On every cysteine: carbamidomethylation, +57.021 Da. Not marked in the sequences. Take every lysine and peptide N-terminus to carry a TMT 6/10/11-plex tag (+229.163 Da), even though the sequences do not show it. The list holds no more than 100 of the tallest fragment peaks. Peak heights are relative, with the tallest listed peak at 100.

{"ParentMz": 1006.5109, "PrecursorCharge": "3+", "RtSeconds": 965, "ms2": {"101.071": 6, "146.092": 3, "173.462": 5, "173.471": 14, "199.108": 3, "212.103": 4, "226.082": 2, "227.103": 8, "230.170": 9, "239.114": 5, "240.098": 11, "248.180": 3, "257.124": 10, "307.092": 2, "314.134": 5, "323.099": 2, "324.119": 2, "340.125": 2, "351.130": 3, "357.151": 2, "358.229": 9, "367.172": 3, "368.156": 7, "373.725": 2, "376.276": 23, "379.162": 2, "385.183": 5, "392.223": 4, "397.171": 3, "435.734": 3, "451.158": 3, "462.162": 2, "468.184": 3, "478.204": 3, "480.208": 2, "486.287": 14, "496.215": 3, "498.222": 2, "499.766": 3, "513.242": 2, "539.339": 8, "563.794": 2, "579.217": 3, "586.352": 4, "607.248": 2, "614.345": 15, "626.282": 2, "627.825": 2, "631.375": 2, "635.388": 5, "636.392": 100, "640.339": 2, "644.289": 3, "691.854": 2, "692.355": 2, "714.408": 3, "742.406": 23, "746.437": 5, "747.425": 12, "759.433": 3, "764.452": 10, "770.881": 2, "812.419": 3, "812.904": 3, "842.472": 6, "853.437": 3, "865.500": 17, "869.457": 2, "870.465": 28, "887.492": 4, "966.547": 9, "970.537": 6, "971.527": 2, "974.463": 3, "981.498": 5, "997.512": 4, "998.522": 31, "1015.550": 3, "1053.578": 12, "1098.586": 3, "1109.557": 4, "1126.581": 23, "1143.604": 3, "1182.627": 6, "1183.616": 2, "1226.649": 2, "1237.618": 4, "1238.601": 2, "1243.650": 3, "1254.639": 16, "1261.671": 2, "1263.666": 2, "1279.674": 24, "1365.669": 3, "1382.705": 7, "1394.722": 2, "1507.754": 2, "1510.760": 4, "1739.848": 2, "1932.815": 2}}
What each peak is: y1 376.276; y2 539.339; y3 636.392; y4 764.452; y5 865.500; y6 966.547; y7 1053.578; y8 1182.627; y9 1279.674; y9²⁺ 640.339; y11 1507.754; b1 358.229; b2 486.287; b3 614.345; b4 742.406; b5 870.465; b6 998.522; b7 1126.581; b8 1254.639; b9 1382.705; b10 1510.760; y4-H2O 746.437; y4-NH3 747.425; y9-H2O 1261.671; b5-NH3 853.437; b6-NH3 981.498; b7-NH3 1109.557; b8-NH3 1237.618; b9-NH3 1365.669; a3 586.352; a4 714.408; a5 842.472; a7 1098.586; a8 1226.649; int PE-CO 199.108; int NP 212.103; int PE 227.103; int QQ 257.124; int PES 314.134; int QNN 357.151; int QQQ 385.183; int QQQQ 513.242; int PESTTQ 644.289; Imm-Q 101.071; tag ion 230.170
Suggested sequence: QQQQQQQQQQNNPESTTQPYK
Confidence: 99%
Precursor mass error: +3.5 ppm
Share of listed intensity explained: 74%
From protein: F-box domain-containing protein (CTHT_0006740, G0RYH8)
Position in protein: 108-128
Protein's organism: Chaetomium thermophilum
Order taken from the database: none

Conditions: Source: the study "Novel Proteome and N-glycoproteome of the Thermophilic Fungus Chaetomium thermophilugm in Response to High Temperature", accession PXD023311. organism=Thermochaetoides thermophila. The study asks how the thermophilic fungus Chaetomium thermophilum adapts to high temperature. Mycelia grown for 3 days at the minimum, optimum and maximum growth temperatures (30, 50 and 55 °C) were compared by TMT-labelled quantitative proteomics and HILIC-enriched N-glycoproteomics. Sample details: strain: CGMCC 3.17990; material: mycelium; medium: CCM medium; time: 3 days growth; temperature: 30, 50 and 55 °C mixed in one TMT set; fraction: 1. Proteins were proteolysed with trypsin. These are HCD spectra acquired on Q Exactive Plus.